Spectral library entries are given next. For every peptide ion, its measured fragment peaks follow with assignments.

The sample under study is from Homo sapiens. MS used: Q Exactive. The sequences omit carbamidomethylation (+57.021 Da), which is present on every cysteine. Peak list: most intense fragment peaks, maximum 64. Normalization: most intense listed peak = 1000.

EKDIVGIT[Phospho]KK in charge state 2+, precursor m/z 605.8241
1080.48:72
952.42:87
937.55:90
838.48:412 <y7>
795.48:106
789.35:61
725.39:456 <y6>
683.41:97
682.40:205
642.84:70
626.32:322 <y5>
596.80:62
586.32:117
583.23:168
569.32:169
512.28:85
486.26:130 <b4>
471.25:84
469.28:97
468.26:73
458.26:64 <a4>
426.27:68
423.20:61 <int(IT[Phospho]K)>
419.74:67 <y7²⁺>
413.21:197
373.17:320 <b3>
369.20:84
355.16:62 <b3-H2O>
346.20:69
345.17:132 <a3>
324.13:67
306.12:59
289.10:111
286.14:77
285.12:65
274.10:911
267.11:82
260.20:65
258.14:68 <b2>
246.11:72
229.12:122
226.12:58
214.12:99
213.16:111
201.12:106
195.09:94
187.07:80
185.16:109
183.11:70
175.12:189
156.08:318
147.11:216 <y1>
145.06:288
136.08:109
133.04:209
130.09:120 <y1-NH3>
129.10:1000 <y1-H2O>
117.07:84
110.07:396
102.06:278 <a1>
101.07:99
86.10:431 <Imm-L/I>
84.08:600 <Imm-K-NH3>
84.04:135 <Imm-E-H2O>
Match probability: 0.99